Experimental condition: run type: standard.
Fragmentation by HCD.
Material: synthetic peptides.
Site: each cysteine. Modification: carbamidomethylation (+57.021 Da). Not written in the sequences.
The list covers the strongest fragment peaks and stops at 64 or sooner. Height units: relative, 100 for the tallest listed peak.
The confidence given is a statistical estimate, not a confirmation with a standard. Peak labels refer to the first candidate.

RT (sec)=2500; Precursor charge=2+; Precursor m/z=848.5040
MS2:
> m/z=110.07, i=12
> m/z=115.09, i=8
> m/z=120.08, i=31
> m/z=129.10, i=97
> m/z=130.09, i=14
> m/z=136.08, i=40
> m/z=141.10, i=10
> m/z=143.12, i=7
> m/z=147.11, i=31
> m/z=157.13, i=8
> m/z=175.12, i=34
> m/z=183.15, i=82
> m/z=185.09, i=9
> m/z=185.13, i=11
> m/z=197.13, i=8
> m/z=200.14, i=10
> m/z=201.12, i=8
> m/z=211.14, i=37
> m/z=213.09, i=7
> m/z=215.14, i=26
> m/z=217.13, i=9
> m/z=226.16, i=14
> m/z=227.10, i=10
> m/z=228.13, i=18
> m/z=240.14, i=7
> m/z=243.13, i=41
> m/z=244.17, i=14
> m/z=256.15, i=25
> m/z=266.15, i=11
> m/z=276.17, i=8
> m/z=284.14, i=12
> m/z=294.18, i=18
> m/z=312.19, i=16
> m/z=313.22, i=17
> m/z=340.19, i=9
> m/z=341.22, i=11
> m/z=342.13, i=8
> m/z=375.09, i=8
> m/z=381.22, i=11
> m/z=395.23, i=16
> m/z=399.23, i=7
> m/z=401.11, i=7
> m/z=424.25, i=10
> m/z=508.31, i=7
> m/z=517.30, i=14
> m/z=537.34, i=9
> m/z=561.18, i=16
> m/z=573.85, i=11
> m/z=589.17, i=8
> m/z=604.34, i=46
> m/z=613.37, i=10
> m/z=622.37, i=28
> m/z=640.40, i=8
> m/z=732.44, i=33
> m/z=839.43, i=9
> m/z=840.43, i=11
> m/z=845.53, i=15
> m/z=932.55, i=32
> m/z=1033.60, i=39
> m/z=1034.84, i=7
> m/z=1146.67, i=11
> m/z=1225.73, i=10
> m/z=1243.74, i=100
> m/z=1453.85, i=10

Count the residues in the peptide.
It has 16 residues.

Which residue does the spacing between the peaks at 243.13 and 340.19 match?
With a residue mass of 97.05, proline (P) matches the gap of 97.06.

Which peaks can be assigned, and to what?
y1 +R	175.12
y2 +T	276.17
y6	604.34
y7 +K	732.44
y8 +L	845.53
y9 +S	932.55
y10 +T	1033.60
y10^2+	517.30
y11 +L	1146.67
y11^2+	573.85
y12 +P	1243.74
y12^2+	622.37
b2 +LE	243.13
b3 +P	340.19
y12-18	1225.73
y12-18^2+	613.37
a2	215.14
a3	312.19
internal-AI-28	157.13
internal-PL-28	183.15
internal-AI	185.13
internal-SL	201.12
internal-PL	211.14
internal-EP	227.10
internal-PLTS	399.23

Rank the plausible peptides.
{"LEPLPLTSLKGSAITR": 0.99}

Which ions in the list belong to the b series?
b2 and b3.